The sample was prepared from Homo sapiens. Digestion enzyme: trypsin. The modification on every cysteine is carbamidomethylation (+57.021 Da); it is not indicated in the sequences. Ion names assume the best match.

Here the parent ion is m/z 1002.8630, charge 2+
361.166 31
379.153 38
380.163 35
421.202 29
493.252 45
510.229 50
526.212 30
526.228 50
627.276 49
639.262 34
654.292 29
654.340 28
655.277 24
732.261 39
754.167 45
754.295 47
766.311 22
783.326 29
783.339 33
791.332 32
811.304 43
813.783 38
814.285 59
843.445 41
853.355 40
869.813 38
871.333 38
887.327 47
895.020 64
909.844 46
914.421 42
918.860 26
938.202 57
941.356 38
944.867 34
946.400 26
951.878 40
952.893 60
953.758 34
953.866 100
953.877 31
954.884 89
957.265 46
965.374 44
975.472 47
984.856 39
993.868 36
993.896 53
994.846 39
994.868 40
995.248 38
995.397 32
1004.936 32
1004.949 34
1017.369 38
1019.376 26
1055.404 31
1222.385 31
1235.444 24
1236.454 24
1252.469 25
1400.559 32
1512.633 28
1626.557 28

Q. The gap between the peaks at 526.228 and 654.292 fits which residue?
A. The residue matching the gap of 128.064 is glutamine (Q), residue mass 128.059.

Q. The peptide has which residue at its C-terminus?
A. It is arginine (R).

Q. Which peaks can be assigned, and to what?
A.
510.229  y4
639.262  y5 +E
754.295  y6 +D
1055.404  y9 +DDA
1222.385  y10 +S(ph)
1626.557  y13 +FQE
813.783  y13²⁺
526.228  b4
654.292  b5 +Q
783.326  b6 +E
766.311  b6-NH3
953.877  parent-H3PO4²⁺
993.868  parent-H2O²⁺
814.285  y13²⁺ iso1

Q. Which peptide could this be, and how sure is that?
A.
#1 YSQFQES(ph)DDADEDYGR (0.99)

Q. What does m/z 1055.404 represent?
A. Peak m/z 1055.404 -> y9: the last 9 residues (DDADEDYGR), charge 1+.